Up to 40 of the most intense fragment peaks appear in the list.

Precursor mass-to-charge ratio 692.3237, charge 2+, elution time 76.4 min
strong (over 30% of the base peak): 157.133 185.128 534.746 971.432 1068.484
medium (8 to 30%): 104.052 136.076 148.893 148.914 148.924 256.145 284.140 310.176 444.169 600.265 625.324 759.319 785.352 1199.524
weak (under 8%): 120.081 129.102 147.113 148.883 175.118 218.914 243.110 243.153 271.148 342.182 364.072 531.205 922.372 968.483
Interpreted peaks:
- y1 +K, 147.113
- y2 +Y, 310.176
- y5 +SVE, 625.324
- y6 +C[+57.0215], 785.352
- y7 +W, 971.432
- y8 +P, 1068.484
- y8++, 534.746
- y9 +M, 1199.524
- y9++, 600.265
- b2 +AL, 185.128
- y1-H2O, 129.102
- a2, 157.133
- internal PW-CO, 256.145
- internal PW, 284.140
- internal PWC[+57.0215], 444.169
- internal PWC[+57.0215]S, 531.205
- internal PWC[+57.0215]SVE, 759.319
- M immonium, 104.052
- Y immonium, 136.076
Candidate: ALMPWC[+57.0215]SVEYK, 0.99
Molecular formula: C63H94N14O17S2
Calculated mass: 1382.6363 Da
Intensity explained: 84%
Bonds covered: 7 of 10
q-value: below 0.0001
Species: Toxoplasma gondii
Precursor neutral mass: 1382.633 Da

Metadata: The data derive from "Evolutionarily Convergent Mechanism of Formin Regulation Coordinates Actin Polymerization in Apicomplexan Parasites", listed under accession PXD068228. The origin of the sample is Toxoplasma gondii ME49. The sample: strain: ME49; extract: in-gel tryptic digest. Digestion of the proteins employed trypsin. The instrument in this experiment was Orbitrap Eclipse.